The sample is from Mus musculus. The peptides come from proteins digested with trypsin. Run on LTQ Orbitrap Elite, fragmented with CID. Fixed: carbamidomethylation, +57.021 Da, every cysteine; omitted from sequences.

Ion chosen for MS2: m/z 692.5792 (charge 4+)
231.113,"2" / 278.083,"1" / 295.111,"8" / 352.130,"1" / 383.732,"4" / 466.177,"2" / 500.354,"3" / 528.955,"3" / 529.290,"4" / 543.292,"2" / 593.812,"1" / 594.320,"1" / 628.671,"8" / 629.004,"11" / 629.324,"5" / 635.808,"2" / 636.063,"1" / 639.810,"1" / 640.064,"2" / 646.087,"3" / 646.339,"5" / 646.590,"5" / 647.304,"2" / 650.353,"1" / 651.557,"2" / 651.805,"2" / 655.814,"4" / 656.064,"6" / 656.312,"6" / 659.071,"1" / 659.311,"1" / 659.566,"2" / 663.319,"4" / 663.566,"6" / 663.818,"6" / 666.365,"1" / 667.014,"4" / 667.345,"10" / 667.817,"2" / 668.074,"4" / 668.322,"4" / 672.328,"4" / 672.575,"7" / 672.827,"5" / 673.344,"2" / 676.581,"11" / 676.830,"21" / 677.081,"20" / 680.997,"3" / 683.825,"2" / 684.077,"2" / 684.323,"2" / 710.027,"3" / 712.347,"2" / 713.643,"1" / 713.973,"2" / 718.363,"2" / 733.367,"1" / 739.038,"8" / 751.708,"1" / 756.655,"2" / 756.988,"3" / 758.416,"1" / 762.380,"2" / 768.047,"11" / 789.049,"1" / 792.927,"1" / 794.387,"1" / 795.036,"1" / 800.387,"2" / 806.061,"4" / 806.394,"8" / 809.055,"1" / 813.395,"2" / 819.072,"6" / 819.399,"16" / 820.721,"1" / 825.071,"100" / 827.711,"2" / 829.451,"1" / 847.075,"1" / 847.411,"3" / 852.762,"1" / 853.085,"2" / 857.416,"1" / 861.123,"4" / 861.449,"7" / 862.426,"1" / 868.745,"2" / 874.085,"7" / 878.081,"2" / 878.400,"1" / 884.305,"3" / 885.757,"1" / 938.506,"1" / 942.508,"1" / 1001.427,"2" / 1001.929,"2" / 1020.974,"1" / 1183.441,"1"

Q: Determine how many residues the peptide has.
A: A total of 24 residues.

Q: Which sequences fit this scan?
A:
1. FM[+15.9949]GNSSEDALDRELTFGDHELVIR - high, 99%

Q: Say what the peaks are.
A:
y22^3 825.071
precursor-64^4 isotope 676.830
precursor-64^4 2nd isotope 677.081
precursor-64^4 676.581
y16^3 isotope 629.004
y20^3 768.047
y16^3 628.671
y21^3 isotope 806.394
y19^3 739.038
b2 295.111
y23^3 874.085
y23^4 2nd isotope 656.312
y23^4 isotope 656.064
y21^3 806.061
y6^2 383.732
y23^4 655.814
y13^3 isotope 529.290
y17^3 667.014
y4 500.354
b8 884.305
y13^3 528.955
y18^3 710.027
b20^3 isotope 756.988
b18^2 isotope 1001.929
b19^3 isotope 713.973
b2-64 231.113
b18^2 1001.427
b4 466.177
y9^2 543.292
b20^3 756.655
y16^2 942.508
y13^2 792.927
b19^3 713.643
y8 938.506
b3 352.130
y10^2 593.812
y11^2 650.353